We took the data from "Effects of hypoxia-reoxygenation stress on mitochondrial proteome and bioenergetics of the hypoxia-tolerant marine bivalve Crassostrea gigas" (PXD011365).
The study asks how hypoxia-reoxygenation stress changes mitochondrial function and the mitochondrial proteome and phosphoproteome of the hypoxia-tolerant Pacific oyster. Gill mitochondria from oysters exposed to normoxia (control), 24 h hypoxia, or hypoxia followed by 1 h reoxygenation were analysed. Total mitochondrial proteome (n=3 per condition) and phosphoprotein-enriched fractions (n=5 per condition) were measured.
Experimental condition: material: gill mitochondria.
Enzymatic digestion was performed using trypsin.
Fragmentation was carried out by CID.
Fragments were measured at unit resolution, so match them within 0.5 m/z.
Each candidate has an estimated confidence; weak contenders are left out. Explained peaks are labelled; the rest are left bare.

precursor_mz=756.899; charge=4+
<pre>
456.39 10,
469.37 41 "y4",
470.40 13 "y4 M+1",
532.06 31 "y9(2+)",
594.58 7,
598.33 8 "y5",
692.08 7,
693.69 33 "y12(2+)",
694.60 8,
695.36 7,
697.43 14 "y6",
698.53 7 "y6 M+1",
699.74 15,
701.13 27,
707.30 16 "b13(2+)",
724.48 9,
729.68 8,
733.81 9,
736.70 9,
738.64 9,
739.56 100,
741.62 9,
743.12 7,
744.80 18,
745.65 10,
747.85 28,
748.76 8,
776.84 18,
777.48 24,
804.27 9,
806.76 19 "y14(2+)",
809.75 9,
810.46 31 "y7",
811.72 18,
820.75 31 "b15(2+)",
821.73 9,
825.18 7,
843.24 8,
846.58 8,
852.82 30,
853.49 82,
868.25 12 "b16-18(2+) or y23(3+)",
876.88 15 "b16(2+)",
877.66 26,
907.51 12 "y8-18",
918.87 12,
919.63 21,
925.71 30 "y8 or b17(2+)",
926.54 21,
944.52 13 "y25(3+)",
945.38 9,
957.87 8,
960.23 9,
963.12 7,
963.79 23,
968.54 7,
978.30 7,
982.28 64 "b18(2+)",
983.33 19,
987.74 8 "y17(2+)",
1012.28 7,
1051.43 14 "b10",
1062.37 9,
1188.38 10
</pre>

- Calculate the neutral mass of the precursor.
  3023.567 Da = 4 × (m/z − 1.00728).

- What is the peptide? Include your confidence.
  HGNNMLSLLAHPQPELPIHDIVEPPQK 99%

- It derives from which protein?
  EF-hand calcium-binding domain-containing protein 6 (CGI_10014601, K1PYF0), residues 840 to 866; the same sequence is also encoded elsewhere (other genes: 3).

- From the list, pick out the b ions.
  b10, b13, b15, b16 and b18.